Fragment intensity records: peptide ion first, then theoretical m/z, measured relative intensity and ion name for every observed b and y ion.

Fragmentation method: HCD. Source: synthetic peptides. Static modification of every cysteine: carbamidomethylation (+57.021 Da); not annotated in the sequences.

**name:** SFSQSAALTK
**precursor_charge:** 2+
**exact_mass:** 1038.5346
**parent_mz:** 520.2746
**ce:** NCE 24
ProductMz|Relative|ion
147.113|5|y1
235.108|45|b2
248.160|9|y2
322.140|10|b3
359.708|1|y7^2+
361.245|5|y3
403.224|16|y8^2+
432.282|6|y4
450.198|3|b4
476.759|9|y9^2+
503.319|10|y5
537.230|2|b5
590.351|35|y6
608.267|1|b6
679.305|2|b7
718.409|19|y7
792.389|2|b8
805.441|100|y8
893.436|1|b9
952.510|1|y9

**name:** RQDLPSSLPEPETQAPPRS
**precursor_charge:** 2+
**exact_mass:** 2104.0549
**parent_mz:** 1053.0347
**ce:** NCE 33
ProductMz|Relative|ion
285.167|4|b2
400.194|100|b3
456.257|21|y4
513.278|27|b4
527.294|4|y5
756.400|27|y7
784.395|5|b7
897.479|17|b8
982.495|53|y9
1000.513|29|b18^2+
1123.574|43|b10
1208.591|29|y11
1321.675|14|y12
1349.670|16|b12
1495.739|4|y14
1592.792|28|y15
1649.813|19|b15
1705.875|47|y16

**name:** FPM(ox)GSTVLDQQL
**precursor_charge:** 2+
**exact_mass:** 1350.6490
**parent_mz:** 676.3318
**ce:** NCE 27
ProductMz|Relative|ion
132.102|16|y1
260.160|31|y2
388.219|6|y3
536.217|7|b5
637.265|11|b6
736.333|94|b7
849.417|100|b8
964.444|68|b9
1092.503|29|b10
1107.535|8|y10
1220.562|7|b11

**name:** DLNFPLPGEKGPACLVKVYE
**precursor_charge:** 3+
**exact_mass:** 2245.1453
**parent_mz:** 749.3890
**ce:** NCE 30
ProductMz|Relative|ion
148.060|8|y1
229.118|32|b2
311.124|8|y2
343.161|69|b3
410.192|2|y3
490.230|18|b4
538.287|12|y4
587.282|3|b5
632.342|2|y11^2+
637.356|6|y5
700.366|16|b6
725.374|3|y13^2+
750.440|2|y6
773.900|100|y14^2+
830.442|13|y15^2+
878.969|96|y16^2+
952.503|10|y17^2+
1009.524|10|y18^2+
1135.582|4|y10

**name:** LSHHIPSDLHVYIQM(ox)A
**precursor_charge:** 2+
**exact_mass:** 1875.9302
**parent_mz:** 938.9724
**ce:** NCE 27
ProductMz|Relative|ion
237.090|11|y2
338.182|15|b3
365.149|18|y3
475.241|43|b4
478.233|5|y4
569.294|3|b10^2+
588.325|100|b5
618.828|12|b11^2+
641.296|16|y5
700.359|23|b12^2+
740.365|5|y6
756.902|15|b13^2+
820.931|33|b14^2+
838.914|6|y14^2+
877.424|5|y7
882.430|4|y15^2+
887.437|11|b8
894.448|26|b15^2+
990.508|12|y8
1000.521|3|b9
1137.580|10|b10
1236.648|22|b11
1289.620|70|y11
1399.712|11|b12
1402.703|12|y12
1512.796|12|b13

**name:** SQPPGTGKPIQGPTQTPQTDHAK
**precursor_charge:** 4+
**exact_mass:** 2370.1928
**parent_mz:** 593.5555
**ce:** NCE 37
ProductMz|Relative|ion
147.113|17|y1
216.098|82|b2
218.150|10|y2
313.151|7|b3
355.209|28|y3
398.701|40|y7^2+
410.203|6|b4
449.225|4|y8^2+
470.232|6|y13^3+
470.236|6|y4
571.283|27|y5
612.304|8|y11^2+
687.024|4|y20^3+
699.342|15|y6
719.375|5|y21^3+
761.386|5|y14^2+
796.395|100|y7
809.913|3|y15^2+
897.442|24|y8
981.506|3|y19^2+
1025.501|4|y9
1030.032|4|y20^2+
1126.549|5|y10
1223.601|6|y11
1280.623|6|y12

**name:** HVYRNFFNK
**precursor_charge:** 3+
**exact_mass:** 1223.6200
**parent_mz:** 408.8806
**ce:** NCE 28
ProductMz|Relative|ion
131.081|2|y2^2+
147.113|16|y1
237.135|20|b2
261.156|6|y2
278.653|3|b4^2+
335.675|10|b5^2+
408.224|4|y3
409.209|100|b6^2+
482.743|19|b7^2+
494.754|20|y7^2+
539.765|17|b8^2+
544.288|25|y8^2+
555.293|2|y4
556.299|1|b4
670.342|3|b5
817.410|7|b6
964.479|3|b7

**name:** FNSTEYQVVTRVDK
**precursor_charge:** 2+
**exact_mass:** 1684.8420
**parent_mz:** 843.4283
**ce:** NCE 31
ProductMz|Relative|ion
147.113|15|y1
262.119|62|b2
349.151|20|b3
361.208|4|y3
517.309|17|y4
554.311|10|y9^2+
579.241|17|b5
618.357|55|y5
618.833|4|y10^2+
669.357|12|y11^2+
712.862|53|b12^2+
712.873|53|y12^2+
717.425|81|y6
769.894|26|y13^2+
816.494|85|y7
870.363|5|b7
944.552|82|y8
969.431|4|b8
1107.616|100|y9
1236.658|50|y10
1337.706|25|y11
1424.717|33|b12
1424.738|33|y12
1539.744|10|b13

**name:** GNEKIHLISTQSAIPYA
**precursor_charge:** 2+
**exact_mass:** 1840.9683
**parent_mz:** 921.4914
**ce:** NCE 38
ProductMz|Relative|ion
172.072|11|b2
253.118|69|y2
301.114|7|b3
350.171|100|y3
429.209|6|b4
453.264|4|b8^2+
463.255|4|y4
496.780|4|b9^2+
542.293|17|b5
547.304|4|b10^2+
611.333|4|b11^2+
654.849|3|b12^2+
679.352|24|b6
690.367|2|b13^2+
792.436|39|b7
905.520|33|b8
992.552|7|b9
1093.600|3|b10
1221.659|3|b11
1308.691|4|b12
1379.728|15|b13
1492.812|6|b14

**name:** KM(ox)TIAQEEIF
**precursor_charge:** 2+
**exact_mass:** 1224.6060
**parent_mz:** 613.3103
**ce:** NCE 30
ProductMz|Relative|ion
166.086|79|y1
276.138|5|b2
279.170|42|y2
281.157|2|b5^2+
345.186|14|b6^2+
377.185|4|b3
408.213|1|y3
409.707|35|b7^2+
474.229|20|b8^2+
490.269|22|b4
530.771|1|b9^2+
537.255|1|y4
561.307|24|b5
665.314|1|y5
689.365|29|b6
818.408|34|b7
947.450|100|b8
1060.534|14|b9

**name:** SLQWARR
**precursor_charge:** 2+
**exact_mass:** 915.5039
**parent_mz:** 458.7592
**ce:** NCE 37
ProductMz|Relative|ion
175.119|100|y1
201.123|37|b2
294.672|10|y4^2+
329.182|20|b3
331.220|3|y2
358.701|23|y5^2+
402.257|13|y3
415.243|17|y6^2+
515.261|5|b4
586.298|1|b5
588.336|19|y4
716.395|14|y5
742.399|11|b6